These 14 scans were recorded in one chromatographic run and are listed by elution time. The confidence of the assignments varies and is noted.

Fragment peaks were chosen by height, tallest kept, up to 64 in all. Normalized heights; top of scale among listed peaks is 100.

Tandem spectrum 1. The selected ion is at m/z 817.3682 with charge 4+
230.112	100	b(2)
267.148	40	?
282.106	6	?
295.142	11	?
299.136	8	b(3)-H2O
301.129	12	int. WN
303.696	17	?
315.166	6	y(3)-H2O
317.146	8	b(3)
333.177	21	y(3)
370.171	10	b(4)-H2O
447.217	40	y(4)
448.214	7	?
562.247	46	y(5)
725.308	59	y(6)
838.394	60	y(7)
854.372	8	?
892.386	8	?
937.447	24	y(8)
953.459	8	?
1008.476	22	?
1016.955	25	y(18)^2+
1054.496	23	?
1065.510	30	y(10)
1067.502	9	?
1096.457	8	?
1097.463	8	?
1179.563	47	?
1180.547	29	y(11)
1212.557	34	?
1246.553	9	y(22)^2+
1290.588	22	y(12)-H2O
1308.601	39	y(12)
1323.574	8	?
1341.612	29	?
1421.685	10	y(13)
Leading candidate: TQSAWNSDSEKPFDDHLQN[+0.9840]GAVLYDNEGK - 90% or TQSAWNSDSEKPFDDHLQ[+0.9840]NGAVLYDNEGK - 5%
Intensity explained: 66%

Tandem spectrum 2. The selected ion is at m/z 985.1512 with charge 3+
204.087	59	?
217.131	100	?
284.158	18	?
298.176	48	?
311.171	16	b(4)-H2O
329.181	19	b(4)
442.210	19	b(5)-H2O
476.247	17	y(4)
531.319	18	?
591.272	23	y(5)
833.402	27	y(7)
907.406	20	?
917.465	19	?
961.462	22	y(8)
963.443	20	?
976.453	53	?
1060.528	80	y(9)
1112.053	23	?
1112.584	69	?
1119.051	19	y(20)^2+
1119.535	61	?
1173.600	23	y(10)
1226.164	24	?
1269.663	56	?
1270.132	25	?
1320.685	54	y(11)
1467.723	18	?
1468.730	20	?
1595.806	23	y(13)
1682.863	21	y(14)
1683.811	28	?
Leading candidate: GALSMANAGPNTNASQFFIVQNKDNQSK via the M+1 peak - 75% or GALSMANAGPN[+0.9840]TNASQFFIVQNKDNQSK - 5%

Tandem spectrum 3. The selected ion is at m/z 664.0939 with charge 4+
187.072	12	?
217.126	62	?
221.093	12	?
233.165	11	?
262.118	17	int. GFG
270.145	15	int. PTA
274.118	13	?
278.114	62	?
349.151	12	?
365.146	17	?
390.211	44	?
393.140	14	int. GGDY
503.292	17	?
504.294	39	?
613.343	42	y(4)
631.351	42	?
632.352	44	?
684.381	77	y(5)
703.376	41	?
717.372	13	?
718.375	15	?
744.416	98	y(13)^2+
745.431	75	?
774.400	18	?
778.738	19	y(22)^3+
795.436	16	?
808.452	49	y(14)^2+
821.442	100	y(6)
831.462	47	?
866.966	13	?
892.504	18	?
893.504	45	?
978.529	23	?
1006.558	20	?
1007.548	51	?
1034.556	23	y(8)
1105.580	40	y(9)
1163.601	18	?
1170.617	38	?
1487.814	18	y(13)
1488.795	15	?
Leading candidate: N[+0.9840]GFGGIGGDYVKPTALANVHAFYKR - 70% or NGFGGIGGDYVKPTALANVHAFYKR via the M+1 peak - 20%

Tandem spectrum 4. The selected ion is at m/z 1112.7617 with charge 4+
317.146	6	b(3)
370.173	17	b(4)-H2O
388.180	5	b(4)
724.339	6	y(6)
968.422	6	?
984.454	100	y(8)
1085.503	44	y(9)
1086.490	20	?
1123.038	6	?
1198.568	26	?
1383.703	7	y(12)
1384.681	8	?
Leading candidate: TQSAWNSDSEKPFDDHLQN[+0.9840]GAVLYDNEGKLTPYANSNYR via the M+2 peak - 40% or TQSAWN[+0.9840]SDSEKPFDDHLQNGAVLYDNEGKLTPYANSNYR via the M+2 peak - 10% or TQSAWNSDSEKPFDDHLQNGAVLYDNEGKLTPYANSNYR via the M+3 peak - 5%

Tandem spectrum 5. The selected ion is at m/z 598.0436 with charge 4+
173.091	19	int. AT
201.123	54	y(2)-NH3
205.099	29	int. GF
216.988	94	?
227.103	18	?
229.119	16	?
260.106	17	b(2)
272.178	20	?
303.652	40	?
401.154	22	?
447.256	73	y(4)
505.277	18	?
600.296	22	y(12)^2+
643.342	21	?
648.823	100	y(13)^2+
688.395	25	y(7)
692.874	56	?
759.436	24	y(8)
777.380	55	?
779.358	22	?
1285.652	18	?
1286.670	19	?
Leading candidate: MQGFDTLWLPGMDHAGIATQAK via the M+1 peak - 90%
Intensity explained: 47% | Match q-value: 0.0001

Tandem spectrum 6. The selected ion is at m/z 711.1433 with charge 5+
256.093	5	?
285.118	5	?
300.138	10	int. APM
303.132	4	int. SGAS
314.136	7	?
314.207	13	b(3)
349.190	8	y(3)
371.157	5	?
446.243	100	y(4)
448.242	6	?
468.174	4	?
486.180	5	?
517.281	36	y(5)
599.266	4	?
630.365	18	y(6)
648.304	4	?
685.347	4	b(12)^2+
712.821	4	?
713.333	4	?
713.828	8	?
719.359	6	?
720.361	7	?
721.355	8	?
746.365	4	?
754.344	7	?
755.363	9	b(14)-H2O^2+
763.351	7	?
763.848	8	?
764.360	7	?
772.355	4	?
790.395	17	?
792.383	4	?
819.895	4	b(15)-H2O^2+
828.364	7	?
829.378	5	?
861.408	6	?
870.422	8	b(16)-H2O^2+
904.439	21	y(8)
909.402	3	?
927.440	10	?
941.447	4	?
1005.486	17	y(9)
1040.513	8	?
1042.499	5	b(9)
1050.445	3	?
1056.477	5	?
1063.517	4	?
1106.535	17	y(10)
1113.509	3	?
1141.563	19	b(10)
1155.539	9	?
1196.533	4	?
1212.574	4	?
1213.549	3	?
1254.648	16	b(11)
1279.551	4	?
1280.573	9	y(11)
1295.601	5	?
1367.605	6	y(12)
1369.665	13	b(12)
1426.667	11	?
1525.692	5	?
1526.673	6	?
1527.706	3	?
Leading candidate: TIVFNTNHDVLDGTETVISGASC[+71.0371]TTNC[+57.0215]LAPMAK - 70%

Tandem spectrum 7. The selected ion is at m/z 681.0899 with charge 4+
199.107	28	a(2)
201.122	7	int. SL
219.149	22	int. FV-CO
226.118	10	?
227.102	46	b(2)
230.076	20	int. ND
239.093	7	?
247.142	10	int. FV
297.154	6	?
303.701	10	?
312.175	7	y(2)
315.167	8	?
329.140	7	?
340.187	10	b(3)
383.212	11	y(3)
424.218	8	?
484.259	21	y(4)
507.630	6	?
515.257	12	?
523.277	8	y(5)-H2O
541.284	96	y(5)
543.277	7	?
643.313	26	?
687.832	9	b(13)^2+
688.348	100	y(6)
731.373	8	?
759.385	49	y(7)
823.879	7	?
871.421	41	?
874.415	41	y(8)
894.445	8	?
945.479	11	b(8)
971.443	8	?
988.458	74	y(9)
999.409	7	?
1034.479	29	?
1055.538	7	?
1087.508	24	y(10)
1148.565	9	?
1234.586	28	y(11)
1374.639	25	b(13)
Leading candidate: PELGKYWASLGDGIFVNDAFGTAHR - 99%
Intensity explained: 74% | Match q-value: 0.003

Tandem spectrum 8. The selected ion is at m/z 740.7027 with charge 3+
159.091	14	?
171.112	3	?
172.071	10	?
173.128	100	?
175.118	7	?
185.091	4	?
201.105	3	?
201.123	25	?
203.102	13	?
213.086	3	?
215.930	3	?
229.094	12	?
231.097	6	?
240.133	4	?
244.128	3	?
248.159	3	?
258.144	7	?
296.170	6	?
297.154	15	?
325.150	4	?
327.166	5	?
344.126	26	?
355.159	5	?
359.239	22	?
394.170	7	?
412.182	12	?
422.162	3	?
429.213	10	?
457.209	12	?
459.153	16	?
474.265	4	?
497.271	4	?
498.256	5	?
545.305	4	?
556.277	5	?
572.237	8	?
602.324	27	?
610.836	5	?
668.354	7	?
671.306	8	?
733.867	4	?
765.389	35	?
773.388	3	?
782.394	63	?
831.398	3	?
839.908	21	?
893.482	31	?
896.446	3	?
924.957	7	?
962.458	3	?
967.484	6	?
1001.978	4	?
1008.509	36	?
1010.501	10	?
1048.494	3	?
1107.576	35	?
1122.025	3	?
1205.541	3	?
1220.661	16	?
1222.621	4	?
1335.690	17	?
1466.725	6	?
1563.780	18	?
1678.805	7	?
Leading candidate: unknown

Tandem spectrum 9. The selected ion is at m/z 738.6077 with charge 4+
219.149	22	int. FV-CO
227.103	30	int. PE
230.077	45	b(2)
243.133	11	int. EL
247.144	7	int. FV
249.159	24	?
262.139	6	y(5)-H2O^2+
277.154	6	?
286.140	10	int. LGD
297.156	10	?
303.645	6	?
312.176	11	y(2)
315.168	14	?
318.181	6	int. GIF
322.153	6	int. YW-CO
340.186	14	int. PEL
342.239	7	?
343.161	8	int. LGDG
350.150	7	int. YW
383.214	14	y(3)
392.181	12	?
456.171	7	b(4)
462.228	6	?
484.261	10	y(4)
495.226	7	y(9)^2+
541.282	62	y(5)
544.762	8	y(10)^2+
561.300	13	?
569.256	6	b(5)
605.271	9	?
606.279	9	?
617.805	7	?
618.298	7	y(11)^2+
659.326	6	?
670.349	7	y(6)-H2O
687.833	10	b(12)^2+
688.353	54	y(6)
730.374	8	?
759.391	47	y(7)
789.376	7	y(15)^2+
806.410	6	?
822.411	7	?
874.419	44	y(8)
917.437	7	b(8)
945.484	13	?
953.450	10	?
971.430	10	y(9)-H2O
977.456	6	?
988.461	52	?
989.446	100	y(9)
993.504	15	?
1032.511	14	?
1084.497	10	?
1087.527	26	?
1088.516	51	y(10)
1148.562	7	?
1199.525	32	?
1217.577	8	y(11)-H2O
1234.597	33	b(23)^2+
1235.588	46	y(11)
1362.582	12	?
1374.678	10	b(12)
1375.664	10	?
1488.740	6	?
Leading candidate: NDPELGKYWASLGDGIFVN[+0.9840]DAFGTAHR - 80% or NDPELGKYWASLGDGIFVNDAFGTAHR via the M+1 peak - 15%

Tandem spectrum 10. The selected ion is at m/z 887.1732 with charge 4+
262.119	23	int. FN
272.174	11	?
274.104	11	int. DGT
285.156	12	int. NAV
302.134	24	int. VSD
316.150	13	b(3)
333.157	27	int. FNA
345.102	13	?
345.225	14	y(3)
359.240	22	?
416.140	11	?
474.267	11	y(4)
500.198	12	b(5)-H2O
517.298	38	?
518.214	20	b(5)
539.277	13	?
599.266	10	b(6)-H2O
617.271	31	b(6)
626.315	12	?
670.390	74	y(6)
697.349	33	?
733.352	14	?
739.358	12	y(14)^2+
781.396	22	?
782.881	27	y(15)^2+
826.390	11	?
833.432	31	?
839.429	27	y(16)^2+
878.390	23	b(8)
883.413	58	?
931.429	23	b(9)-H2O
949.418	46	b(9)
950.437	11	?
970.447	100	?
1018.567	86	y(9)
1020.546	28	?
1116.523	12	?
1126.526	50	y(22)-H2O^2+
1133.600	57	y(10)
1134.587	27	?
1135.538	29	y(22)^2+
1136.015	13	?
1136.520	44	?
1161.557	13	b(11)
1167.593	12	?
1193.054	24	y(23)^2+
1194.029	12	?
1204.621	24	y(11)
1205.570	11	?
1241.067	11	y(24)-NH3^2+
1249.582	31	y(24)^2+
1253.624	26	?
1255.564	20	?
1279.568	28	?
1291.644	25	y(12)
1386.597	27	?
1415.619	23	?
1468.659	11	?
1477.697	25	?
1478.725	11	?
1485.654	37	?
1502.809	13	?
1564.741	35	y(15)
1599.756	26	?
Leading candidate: SEVSDVFNAVIDGTDATM[+15.9949]LSGESAN[+0.9840]GKYPVEAVR - 99%
Intensity explained: 51% | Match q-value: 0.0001

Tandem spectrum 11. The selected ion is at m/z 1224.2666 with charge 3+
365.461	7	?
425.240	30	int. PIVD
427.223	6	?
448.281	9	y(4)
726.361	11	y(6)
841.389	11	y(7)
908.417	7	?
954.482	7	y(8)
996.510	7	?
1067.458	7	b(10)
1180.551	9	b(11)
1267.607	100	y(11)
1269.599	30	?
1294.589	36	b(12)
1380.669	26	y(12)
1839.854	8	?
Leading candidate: TKNSDGDTFTLNPIVDISGWQLPSEIDYDTLSK via the M+1 peak - 85%
Intensity explained: 79% | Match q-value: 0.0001

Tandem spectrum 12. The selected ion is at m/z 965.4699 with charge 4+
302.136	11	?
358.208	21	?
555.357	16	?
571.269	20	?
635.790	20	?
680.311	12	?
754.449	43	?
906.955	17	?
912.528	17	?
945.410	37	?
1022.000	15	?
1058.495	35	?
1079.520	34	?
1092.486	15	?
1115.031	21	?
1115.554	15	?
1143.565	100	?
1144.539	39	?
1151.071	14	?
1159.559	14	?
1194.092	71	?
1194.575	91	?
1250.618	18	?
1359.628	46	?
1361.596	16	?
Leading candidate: no confident match

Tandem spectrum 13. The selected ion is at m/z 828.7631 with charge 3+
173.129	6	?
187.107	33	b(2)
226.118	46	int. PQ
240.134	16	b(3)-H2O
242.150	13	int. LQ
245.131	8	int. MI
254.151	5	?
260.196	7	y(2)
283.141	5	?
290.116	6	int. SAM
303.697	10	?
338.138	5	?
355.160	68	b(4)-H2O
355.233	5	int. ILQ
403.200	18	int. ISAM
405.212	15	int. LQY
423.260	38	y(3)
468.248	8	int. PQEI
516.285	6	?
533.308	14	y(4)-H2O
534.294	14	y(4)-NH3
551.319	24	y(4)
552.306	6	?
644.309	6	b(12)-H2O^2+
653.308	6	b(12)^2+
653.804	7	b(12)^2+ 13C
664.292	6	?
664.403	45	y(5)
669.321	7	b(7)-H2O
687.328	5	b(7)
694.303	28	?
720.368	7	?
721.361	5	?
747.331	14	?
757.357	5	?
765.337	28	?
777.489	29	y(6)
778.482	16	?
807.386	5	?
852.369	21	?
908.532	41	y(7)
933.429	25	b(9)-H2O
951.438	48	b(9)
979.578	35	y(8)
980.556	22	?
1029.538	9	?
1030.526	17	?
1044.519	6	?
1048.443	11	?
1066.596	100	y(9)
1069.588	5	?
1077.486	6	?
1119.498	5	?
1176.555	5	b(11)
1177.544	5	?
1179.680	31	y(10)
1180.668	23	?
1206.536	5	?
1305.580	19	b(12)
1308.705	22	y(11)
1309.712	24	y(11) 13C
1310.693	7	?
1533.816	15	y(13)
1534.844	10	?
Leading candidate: VSAN[+0.9840]GKEYTPQEISAMILQYLK - 95%
Intensity explained: 72% | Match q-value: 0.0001

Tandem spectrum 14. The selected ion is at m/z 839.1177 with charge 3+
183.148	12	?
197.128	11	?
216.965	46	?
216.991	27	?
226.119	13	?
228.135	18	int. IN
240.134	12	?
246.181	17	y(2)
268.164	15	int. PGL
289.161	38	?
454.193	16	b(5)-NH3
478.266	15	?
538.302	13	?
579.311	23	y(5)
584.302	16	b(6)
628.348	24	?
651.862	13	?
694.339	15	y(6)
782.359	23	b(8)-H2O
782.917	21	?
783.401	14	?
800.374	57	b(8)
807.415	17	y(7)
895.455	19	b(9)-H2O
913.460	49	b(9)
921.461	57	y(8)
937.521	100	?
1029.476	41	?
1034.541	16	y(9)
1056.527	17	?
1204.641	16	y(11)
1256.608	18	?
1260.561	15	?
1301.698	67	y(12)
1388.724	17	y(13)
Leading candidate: QGVQ[+0.9840]GITDLITSPGLINLDFADVK - 85% or Q[+0.9840]GVQGITDLITSPGLINLDFADVK - 10%
Intensity explained: 50%

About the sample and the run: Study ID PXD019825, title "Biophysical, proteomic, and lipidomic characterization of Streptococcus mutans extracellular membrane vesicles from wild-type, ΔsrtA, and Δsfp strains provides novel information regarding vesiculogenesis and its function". Organism: Streptococcus mutans serotype C. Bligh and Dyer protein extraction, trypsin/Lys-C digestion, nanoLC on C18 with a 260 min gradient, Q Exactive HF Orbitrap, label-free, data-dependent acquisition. The sample: material: cytoplasmic membrane; medium: Terleckyj defined medium; genotype: srtA deletion. Cleaved with trypsin. Spectrometer: Q Exactive HF.